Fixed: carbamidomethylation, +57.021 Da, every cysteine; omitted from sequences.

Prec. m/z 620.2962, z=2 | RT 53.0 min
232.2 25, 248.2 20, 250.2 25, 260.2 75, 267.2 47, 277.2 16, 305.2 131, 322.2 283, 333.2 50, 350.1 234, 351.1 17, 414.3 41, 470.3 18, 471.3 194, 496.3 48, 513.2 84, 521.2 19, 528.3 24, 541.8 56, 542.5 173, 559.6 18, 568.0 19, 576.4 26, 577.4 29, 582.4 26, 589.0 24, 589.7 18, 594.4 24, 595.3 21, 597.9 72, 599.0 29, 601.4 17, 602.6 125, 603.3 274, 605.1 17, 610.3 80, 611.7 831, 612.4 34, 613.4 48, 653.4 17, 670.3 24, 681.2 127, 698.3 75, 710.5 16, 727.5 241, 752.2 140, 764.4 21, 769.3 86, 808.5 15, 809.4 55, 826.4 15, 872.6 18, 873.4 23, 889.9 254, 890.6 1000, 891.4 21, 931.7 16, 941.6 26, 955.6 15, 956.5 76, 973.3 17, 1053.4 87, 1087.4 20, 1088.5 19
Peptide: WYYNAAGFNK[Label:13C(6)]
Est. probability: 99%
Matched intensity: 70%
Protein match: Cytochrome b-c1 complex subunit 7 (Uqcrb, Q9D855)
Precursor neutral mass: 1238.578 Da
Residues the ladder does not order: none
Peaks accounted for:
267.2 y2 +NK[Label:13C(6)]
414.3 y3 +F
471.3 y4 +G
542.5 y5 +A
613.4 y6 +A
727.5 y7 +N
890.6 y8 +Y
1053.4 y9 +Y
350.1 b2 +WY
513.2 b3 +Y
698.3 b5 +NA
769.3 b6 +A
1087.4 b9 +GFN
250.2 y2-NH3
873.4 y8-NH3
610.3 b4-NH3
681.2 b5-NH3
752.2 b6-NH3
809.4 b7-NH3
956.5 b8-NH3
322.2 a2
670.3 a5
611.7 prec-H2O++
351.1 b2 M+1

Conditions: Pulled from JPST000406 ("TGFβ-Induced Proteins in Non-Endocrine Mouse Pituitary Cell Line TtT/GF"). Origin (species): Mus musculus. Experimental condition: strain: TtT/GF; material: cultured cells; silac mix: vehicle (light) and TGFβ (heavy); fraction: fraction 21. Cleaved with trypsin. Instrument for these spectra: LTQ Orbitrap. MS2 resolution: low (0.5 m/z tolerance).